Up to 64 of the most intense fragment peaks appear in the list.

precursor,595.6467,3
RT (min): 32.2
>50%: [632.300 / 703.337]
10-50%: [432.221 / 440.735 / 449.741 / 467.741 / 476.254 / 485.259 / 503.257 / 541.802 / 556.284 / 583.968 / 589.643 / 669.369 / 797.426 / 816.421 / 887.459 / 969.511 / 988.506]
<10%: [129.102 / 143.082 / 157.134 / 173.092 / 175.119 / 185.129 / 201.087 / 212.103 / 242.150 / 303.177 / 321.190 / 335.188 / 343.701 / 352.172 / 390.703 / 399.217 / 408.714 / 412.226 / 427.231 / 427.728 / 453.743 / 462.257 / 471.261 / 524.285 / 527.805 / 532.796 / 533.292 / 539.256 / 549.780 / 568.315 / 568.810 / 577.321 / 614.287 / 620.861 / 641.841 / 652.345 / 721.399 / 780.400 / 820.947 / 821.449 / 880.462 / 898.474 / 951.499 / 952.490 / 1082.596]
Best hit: KQNANLQTAIAEAEQR (prob. 0.99)
PTMs: none | Chemical formula: C73H125N25O27 | Theoretical neutral mass: 1783.9177 Da | Precursor neutral mass: 1783.918 Da
Peak annotations: y1 (175.119) | y2 (303.177) | y3 (432.221) | y4 (503.257) | y5 (632.300) | y6 (703.337) | y6^2 (352.172) | y7 (816.421) | y7^2 (408.714) | y8 (887.459) | y9 (988.506) | b5 (556.284) | b6 (669.369) | b6^2 (335.188) | b7 (797.426) | b7^2 (399.217) | b8 (898.474) | b8^2 (449.741) | b9 (969.511) | b9^2 (485.259) | b10 (1082.596) | b10^2 (541.802) | b11^2 (577.321) | b12^2 (641.841) | y5-H2O (614.287) | y10-H2O^2 (549.780) | b5-NH3 (539.256) | b6-NH3 (652.345) | b7-NH3 (780.400) | b7-NH3^2 (390.703) | b8-H2O (880.462) | b8-H2O^2 (440.735) | b9-H2O (951.499) | b9-NH3 (952.490) | b9-H2O^2 (476.254) | b10-H2O^2 (532.796) | b10-NH3^2 (533.292) | b11-H2O^2 (568.315) | b11-NH3^2 (568.810) | p-H2O^3 (589.643) | int(AI-CO) (157.134) | int(TA) (173.092) | int(AI) (185.129) | int(AE) (201.087) | int(LQ) (242.150) | int(ANLQ) (427.231)

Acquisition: Sample details: run type: standard. Spectra were acquired by HCD fragmentation. Sample: chemically synthesised peptides.